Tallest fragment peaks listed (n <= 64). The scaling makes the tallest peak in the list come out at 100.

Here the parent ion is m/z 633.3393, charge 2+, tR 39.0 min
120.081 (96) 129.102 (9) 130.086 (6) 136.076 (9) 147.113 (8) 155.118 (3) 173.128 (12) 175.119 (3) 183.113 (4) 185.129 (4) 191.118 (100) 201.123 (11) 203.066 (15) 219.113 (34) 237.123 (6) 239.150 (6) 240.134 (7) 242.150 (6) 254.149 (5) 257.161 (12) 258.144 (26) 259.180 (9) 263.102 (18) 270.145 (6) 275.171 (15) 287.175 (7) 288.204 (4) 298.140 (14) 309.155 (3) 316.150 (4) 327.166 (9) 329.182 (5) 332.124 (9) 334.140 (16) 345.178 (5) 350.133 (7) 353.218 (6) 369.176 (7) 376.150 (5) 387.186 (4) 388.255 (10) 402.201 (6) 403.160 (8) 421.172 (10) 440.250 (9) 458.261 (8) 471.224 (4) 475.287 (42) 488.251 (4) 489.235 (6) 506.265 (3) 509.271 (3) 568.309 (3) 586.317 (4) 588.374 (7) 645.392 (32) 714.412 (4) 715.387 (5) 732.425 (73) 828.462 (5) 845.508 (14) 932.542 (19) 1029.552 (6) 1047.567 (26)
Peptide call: AFDSLSGISLQK
Match confidence: high, 99%
Runners-up: nothing close
Mods: none; Calculated monoisotopic mass: 1264.6663 Da; Explained intensity: 82%
Labelled peaks: 191.118 = a2+ | 120.081 = imm(F) | 732.425 = y7+ | 475.287 = y4+ | 219.113 = b2+ | 645.392 = y6+ | 1047.567 = y10+ | 258.144 = y2-NH3+ | 932.542 = y9+ | 263.102 = internal FD | 334.140 = b3+ | 275.171 = y2+ | 203.066 = internal DS | 298.140 = internal DSL-H2O | 845.508 = y8+ | 173.128 = internal SL-CO | 257.161 = y2-H2O+ | 201.123 = internal SL | 388.255 = y3+ | 421.172 = b4+ | 129.102 = y1-H2O+ | 332.124 = internal FDS-H2O | 403.160 = b4-H2O+ | 147.113 = y1+ | 458.261 = y4-NH3+ | 588.374 = y5+ | 350.133 = internal FDS | 130.086 = y1-NH3+ | 1029.552 = y10-H2O+ | 242.150 = internal LQ | 345.178 = internal SLSG | 329.182 = internal SLQ | 183.113 = internal SL-H2O | 316.150 = internal DSL | 714.412 = y7-H2O+

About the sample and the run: Sample source (organism): Homo sapiens. Acquired with HCD fragmentation.